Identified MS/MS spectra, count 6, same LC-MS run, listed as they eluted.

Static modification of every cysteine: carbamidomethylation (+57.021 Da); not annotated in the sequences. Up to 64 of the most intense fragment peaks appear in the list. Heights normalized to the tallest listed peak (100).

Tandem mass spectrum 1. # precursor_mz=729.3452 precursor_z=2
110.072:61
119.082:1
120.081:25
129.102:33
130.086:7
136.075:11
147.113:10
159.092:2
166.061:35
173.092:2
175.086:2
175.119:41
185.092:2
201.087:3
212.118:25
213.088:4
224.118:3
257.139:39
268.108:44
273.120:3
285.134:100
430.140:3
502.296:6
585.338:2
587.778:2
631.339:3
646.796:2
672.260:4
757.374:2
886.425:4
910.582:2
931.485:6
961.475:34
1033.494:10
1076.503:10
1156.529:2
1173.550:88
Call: FHPDGCLEIVDR
Match confidence: 85%
Cleavages seen: 6 of 11
Ion assignments: imm(H) at 110.072, imm(F) at 120.081, y1 at 175.119, internal PD-CO at 185.092, internal PD at 213.088, a2 at 257.139, y2-NH3 at 273.120, b2 at 285.134, internal PDGC at 430.140, y4 at 502.296, y5 at 631.339, internal PDGCLE at 672.260, y8 at 961.475, y9 at 1076.503, y10-NH3 at 1156.529, y10 at 1173.550

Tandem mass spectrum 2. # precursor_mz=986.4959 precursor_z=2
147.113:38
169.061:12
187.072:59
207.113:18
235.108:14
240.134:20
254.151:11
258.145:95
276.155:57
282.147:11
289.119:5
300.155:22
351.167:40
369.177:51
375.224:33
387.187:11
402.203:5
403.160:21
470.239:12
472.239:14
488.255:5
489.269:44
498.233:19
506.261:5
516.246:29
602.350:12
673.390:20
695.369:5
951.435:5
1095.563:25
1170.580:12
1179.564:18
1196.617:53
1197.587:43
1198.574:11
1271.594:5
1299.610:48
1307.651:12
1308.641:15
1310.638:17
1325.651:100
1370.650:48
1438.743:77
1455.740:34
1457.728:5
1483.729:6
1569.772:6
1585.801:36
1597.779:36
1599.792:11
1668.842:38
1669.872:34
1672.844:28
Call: EGLSFIETSALEALNVEK and a sodium ion in place of a proton (+21.982 Da), position not fixed by the fragments
Match confidence: 90%
Ion assignments: y1 at 147.113, b2-H2O at 169.061, b2 at 187.072, internal SF-CO at 207.113, internal SF at 235.108, y2-H2O at 258.145, y2 at 276.155, b3-H2O at 282.147, b3 at 300.155, b4-H2O at 369.177, y3 at 375.224, b4 at 387.187, y4-NH3 at 472.239, y4 at 489.269, b5-H2O at 516.246, y5 at 602.350, y6 at 673.390, y10 at 1095.563, y11 at 1196.617, b12 at 1299.610, y12-H2O at 1307.651, y12-NH3 at 1308.641, y12 at 1325.651, b13 at 1370.650, y13 at 1438.743, a14 at 1455.740, b14 at 1483.729, a15 at 1569.772, y14 at 1585.801, b15 at 1597.779, y15 at 1672.844

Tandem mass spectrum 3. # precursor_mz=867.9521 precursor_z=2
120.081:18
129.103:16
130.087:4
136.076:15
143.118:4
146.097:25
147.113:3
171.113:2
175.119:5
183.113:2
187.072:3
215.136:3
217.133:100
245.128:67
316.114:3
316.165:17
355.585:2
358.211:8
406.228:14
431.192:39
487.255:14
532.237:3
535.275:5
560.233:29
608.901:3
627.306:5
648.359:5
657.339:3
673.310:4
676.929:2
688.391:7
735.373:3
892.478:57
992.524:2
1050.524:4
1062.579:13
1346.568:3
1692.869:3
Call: [Delta:H(2)C(2)]-AFADELGIPFLETSAK
Match confidence: 90%
Cleavages seen: 10 of 15; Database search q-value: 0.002
Ion assignments: imm(F) at 120.081, y1-H2O at 129.103, y1-NH3 at 130.087, internal LG-CO at 143.118, y1 at 147.113, internal LG at 171.113, internal AD at 187.072, a2 at 217.133, b2 at 245.128, internal ADE at 316.114, b3 at 316.165, internal IPF at 358.211, y4 at 406.228, b4 at 431.192, internal PFLE at 487.255, a5 at 532.237, y5 at 535.275, b5 at 560.233, y6 at 648.359, b6 at 673.310, y8 at 892.478, y10 at 1062.579

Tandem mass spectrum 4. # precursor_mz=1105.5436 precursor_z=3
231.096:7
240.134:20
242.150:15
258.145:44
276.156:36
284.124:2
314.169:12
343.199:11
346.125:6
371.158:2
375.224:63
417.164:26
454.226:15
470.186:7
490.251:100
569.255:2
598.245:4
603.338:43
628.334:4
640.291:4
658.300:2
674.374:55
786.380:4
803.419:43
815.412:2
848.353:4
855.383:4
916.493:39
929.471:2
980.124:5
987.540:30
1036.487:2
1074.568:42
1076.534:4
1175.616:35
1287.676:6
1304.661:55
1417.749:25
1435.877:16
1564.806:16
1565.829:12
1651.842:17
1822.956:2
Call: AVATEDAQSYAEKEGLSFIETSALEALN[Deamidated]VEK
Match confidence: 99%
Cleavages seen: 17 of 30; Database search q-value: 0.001
Ion assignments: internal TE at 231.096, b3 at 242.150, y2-H2O at 258.145, y2 at 276.156, internal ALE at 314.169, b4 at 343.199, internal TED at 346.125, y3 at 375.224, internal ATED at 417.164, b5-H2O at 454.226, y4 at 490.251, b6-H2O at 569.255, y5 at 603.338, b7-H2O at 640.291, b7 at 658.300, y6 at 674.374, y7 at 803.419, b9-H2O at 855.383, y8 at 916.493, y9 at 987.540, y10 at 1074.568, y11 at 1175.616, y12 at 1304.661, y13 at 1417.749, y14 at 1564.806, y15 at 1651.842

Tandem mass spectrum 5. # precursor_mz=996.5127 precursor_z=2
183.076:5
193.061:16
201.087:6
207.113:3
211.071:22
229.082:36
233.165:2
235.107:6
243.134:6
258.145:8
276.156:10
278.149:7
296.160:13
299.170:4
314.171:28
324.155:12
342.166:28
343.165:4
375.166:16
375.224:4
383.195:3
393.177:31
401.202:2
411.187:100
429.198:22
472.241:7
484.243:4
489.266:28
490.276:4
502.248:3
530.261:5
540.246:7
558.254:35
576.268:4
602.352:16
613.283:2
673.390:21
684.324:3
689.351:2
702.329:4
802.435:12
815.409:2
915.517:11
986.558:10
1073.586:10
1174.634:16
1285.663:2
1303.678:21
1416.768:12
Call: [Acetyl]-EGLSFIETSALEALNVEK
Match confidence: 85%
Cleavages seen: 15 of 17; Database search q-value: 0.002
Ion assignments: a2 at 201.087, internal SF-CO at 207.113, b2-H2O at 211.071, b2 at 229.082, internal SF at 235.107, internal IE at 243.134, y2-H2O at 258.145, y2 at 276.156, internal ALN at 299.170, a3 at 314.171, b3-H2O at 324.155, b3 at 342.166, internal NVE at 343.165, y3 at 375.224, a4 at 401.202, b4-H2O at 411.187, b4 at 429.198, y4-NH3 at 472.241, y4 at 489.266, b5-H2O at 558.254, b5 at 576.268, y5 at 602.352, y6 at 673.390, b6 at 689.351, y7 at 802.435, y8 at 915.517, y9 at 986.558, y10 at 1073.586, y11 at 1174.634, y12-H2O at 1285.663, y12 at 1303.678, y13 at 1416.768

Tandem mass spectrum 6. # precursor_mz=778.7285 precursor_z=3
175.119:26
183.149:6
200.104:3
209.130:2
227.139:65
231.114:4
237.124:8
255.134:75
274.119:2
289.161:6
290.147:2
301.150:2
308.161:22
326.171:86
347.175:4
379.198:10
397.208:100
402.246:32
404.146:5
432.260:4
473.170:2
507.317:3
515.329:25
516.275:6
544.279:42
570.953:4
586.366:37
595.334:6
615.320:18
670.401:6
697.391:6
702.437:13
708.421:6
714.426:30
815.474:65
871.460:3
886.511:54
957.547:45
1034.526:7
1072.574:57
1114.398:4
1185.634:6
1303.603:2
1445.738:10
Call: [Delta:H(2)C(2)]-EVAAFAQFGSDLDAATQALLNR
Match confidence: 90%
Cleavages seen: 15 of 21; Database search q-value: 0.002
Ion assignments: y1 at 175.119, internal AQ at 200.104, a2 at 227.139, b2-H2O at 237.124, b2 at 255.134, y2 at 289.161, internal AAF at 290.147, internal ATQ at 301.150, b3-H2O at 308.161, b3 at 326.171, b4-H2O at 379.198, b4 at 397.208, y3 at 402.246, y4 at 515.329, b5 at 544.279, y5 at 586.366, b6 at 615.320, y6 at 714.426, y7 at 815.474, y8 at 886.511, y9 at 957.547, y10 at 1072.574

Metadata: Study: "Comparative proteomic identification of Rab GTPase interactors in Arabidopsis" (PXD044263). Organism(s): Arabidopsis thaliana. Recorded for this sample: strain: Col-0; material: roots; treatment: naphthyl acetic acid; dose: 5 µM; time: 3 days after treatment (17 days growth); medium: 0.3x Murashige and Skoog, 1% sucrose, liquid; extract: anti-GFP co-immunoprecipitation of crosslinked microsomes. Digestion: trypsin. Instrument = Q Exactive.